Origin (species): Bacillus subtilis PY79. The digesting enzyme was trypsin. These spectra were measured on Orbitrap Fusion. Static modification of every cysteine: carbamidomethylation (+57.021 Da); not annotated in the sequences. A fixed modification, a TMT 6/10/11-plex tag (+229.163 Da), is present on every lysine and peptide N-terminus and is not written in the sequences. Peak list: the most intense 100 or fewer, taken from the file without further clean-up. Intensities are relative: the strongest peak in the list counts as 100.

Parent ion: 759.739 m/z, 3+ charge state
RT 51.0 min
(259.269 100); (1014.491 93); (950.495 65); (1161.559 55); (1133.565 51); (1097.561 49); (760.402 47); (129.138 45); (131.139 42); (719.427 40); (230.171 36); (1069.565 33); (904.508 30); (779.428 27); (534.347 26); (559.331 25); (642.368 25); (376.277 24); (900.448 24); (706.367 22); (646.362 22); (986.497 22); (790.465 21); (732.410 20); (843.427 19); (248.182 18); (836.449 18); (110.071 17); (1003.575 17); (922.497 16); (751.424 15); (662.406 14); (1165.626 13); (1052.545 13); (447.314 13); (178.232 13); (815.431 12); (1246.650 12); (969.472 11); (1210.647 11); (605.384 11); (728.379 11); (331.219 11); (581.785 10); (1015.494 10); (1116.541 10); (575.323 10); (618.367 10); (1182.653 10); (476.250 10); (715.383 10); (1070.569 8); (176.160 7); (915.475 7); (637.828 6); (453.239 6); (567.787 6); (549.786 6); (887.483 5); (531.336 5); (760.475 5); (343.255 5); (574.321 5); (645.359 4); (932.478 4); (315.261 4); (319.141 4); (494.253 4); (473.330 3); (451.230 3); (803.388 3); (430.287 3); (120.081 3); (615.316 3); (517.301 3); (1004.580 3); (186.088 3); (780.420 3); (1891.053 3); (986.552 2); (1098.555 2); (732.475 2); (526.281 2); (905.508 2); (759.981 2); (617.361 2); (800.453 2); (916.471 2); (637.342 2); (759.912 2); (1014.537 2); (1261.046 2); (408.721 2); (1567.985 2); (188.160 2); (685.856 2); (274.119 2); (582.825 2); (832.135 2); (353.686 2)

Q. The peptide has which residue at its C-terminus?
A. That is lysine (K).

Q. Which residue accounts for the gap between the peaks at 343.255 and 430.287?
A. The gap comes to 87.032. The residue that fits is serine (S), residue mass 87.032.

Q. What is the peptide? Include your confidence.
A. ISEM[Oxidation]HGNFIVNAGGASAK
P(correct): 0.99

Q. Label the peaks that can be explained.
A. 1014.491 b7; 950.495 b7-CH4SO; 1161.559 b8; 1133.565 a8; 1097.561 b8-CH4SO; 129.138 reporter ion; 131.139 reporter ion; 719.427 y6; 230.171 cleaved tag; 904.508 y8; 779.428 b5-CH4SO; 534.347 y3; 559.331 b3; 642.368 b4-CH4SO; 376.277 y1; 900.448 b6; 706.367 b4; 986.497 a7; 790.465 y7; 843.427 b5; 836.449 b6-CH4SO; 110.071 immonium H; 1003.575 y9; 662.406 y5; 447.314 y2; 815.431 a5; 1210.647 b9-CH4SO; 605.384 y4; 1015.494 b7 M+1; 637.828 b9^2; 887.483 y8-NH3; 531.336 a3; 343.255 b1; 315.261 a1; 319.141 internal-GNF; 430.287 b2; 120.081 immonium F; 1004.580 y9 M+1; 186.088 internal-AGG; 986.552 y9-NH3; 1098.555 b8-CH4SO M+1; 905.508 y8 M+1

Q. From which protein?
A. UDP-N-acetylenolpyruvoylglucosamine reductase (murB, P18579), residues 254 to 271.